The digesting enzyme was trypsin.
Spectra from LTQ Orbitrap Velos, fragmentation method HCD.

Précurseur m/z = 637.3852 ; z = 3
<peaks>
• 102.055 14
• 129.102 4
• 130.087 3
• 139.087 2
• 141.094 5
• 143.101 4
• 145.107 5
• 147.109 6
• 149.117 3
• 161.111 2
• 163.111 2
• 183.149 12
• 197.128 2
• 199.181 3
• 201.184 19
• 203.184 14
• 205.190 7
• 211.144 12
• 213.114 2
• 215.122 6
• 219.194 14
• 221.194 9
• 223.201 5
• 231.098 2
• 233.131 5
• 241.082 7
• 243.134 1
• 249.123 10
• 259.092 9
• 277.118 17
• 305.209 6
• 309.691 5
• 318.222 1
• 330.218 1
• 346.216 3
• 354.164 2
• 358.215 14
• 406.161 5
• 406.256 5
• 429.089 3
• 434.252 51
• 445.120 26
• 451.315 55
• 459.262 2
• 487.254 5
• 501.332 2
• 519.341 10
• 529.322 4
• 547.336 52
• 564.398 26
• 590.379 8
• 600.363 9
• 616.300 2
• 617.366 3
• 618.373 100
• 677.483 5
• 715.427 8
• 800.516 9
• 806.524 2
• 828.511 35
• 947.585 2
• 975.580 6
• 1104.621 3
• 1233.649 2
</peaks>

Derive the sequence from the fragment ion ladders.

With a charge of 3+, the precursor at m/z 637.3852 amounts to 1909.134 Da as a neutral molecule.

The y-ion series, read from the C-terminus, with a start of 19.018 (water plus a proton):
y1 451.315: +432.297 = K(+304.21)
y2 564.398: +113.083 = L/I
y3 677.483: +113.085 = L/I
y4 806.524: +129.041 = E
Intact peptide (MH+) less the final y ion: 1103.62 = a gap, left open

The b-ion series, read from the N-terminus, with a start of 1.007 (one proton):
b1 434.252: +433.245 = E with the terminal +304.21
b2 547.336: +113.084 = L/I
b3 618.373: +71.037 = A
b4 715.427: +97.054 = P
b5 828.511: +113.084 = L/I
b6 975.580: +147.069 = F
b7 1104.621: +129.041 = E
b8 1233.649: +129.028 = E
Remainder from the last b ion to MH+ minus water: 658.48 = a gap, left open

The matched peptide is (+304.21)-ELAPLFEELIK(+304.21), calculated mass 1909.139 Da. The steps do not tell L from I, so the letters chosen there are not shown by the ladders.

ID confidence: 99%
Fragment matches: 451.32 [y1] | 564.40 [y2] | 677.48 [y3] | 806.52 [y4] | 434.25 [b1] | 547.34 [b2] | 618.37 [b3] | 715.43 [b4] | 828.51 [b5] | 975.58 [b6] | 1104.62 [b7] | 1233.65 [b8] | 529.32 [b2-H2O] | 600.36 [b3-H2O] | 406.26 [a1] | 519.34 [a2] | 590.38 [a3] | 800.52 [a5] | 947.59 [a6] | 183.15 [int. PL-CO] | 211.14 [int. PL] | 231.10 [int. EE-CO] | 241.08 [int. EE-H2O] | 243.13 [int. EL] | 249.12 [int. FE-CO] | 259.09 [int. EE] | 277.12 [int. FE] | 358.22 [int. PLF] | 406.16 [int. FEE] | 487.25 [int. PLFE] | 616.30 [int. PLFEE] | 102.06 [imm(E)] | 305.21 [whole tag]